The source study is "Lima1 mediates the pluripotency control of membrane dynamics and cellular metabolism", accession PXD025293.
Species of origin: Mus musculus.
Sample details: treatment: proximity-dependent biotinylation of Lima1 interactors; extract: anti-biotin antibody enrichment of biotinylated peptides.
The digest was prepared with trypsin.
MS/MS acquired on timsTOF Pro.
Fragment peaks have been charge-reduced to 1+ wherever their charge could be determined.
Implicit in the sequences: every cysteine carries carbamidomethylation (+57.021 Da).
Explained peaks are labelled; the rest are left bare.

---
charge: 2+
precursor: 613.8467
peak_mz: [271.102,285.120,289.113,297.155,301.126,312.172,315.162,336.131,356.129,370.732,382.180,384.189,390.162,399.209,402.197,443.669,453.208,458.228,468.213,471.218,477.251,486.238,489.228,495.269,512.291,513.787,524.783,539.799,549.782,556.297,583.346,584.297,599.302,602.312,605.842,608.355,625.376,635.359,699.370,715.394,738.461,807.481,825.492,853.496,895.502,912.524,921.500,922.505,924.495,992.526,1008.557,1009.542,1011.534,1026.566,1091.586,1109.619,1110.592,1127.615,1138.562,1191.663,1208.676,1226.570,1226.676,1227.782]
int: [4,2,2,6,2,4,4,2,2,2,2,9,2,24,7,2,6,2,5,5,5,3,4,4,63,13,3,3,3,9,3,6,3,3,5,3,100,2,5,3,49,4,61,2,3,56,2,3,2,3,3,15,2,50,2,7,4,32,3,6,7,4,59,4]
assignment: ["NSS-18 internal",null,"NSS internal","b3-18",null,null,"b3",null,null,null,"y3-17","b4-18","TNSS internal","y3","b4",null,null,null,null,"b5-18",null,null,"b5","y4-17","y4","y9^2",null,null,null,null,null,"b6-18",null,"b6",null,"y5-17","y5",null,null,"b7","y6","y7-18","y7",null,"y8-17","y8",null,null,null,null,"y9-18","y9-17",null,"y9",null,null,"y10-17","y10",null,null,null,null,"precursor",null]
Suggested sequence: VTNSSIIISHR
Certainty: very strong
Modified residues: none | Formula: C52H91N17O17 | Calculated monoisotopic mass: 1225.6779 Da | Precursor error: +0.8 ppm | Intensity explained: 83% | Bond coverage: 8 of 10 | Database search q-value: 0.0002 | Protein: F-box only protein 6 (Fbxo6, Q9QZN4) | Protein positions: 241-251 | Precursor neutral mass: 1225.679 Da | Order not shown by the fragments: S9-R11